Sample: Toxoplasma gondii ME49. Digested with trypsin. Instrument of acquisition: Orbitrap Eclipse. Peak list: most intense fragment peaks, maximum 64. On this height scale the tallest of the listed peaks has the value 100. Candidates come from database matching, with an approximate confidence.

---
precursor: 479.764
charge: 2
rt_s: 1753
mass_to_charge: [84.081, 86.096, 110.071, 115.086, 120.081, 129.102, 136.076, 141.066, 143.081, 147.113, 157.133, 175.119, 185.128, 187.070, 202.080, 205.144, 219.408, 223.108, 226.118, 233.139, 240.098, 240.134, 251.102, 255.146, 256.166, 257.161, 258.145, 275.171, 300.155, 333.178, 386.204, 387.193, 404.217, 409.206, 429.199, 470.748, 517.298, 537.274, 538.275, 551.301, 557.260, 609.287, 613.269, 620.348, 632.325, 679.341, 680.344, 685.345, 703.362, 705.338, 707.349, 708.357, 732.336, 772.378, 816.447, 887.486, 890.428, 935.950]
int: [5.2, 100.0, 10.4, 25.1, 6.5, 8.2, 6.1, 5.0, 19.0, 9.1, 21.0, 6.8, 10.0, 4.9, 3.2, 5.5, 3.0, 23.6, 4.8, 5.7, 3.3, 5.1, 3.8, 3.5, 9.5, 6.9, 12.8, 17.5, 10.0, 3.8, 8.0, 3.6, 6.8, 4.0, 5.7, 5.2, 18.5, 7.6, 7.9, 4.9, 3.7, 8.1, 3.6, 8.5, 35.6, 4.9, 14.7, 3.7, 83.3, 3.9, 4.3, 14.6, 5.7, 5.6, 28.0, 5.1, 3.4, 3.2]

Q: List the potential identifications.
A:
1) AAIADLEQK: 99%

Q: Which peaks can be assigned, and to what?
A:
mz,ion
147.113,y1
275.171,y2
404.217,y3
517.298,y4
632.325,y5
703.362,y6
816.447,y7
887.486,y8
143.081,b2
256.166,b3
129.102,y1-H2O
257.161,y2-H2O
258.145,y2-NH3
386.204,y3-H2O
685.345,y6-H2O
115.086,a2
157.133,internal-AI-CO
185.128,internal-AI
187.070,internal-AD
300.155,internal-IAD
429.199,internal-ADLE
84.081,imm. K-NH3
86.096,imm. L/I

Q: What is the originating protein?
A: Transmembrane protein (TGME49_269690, S8F4H5), residues 698 to 706.

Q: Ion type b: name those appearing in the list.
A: b2 and b3.

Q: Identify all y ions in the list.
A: y1, y2, y3, y4, y5, y6, y7 and y8.

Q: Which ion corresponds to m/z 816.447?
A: m/z 816.447 = y7; the last 7 residues (IADLEQK), charge 1+.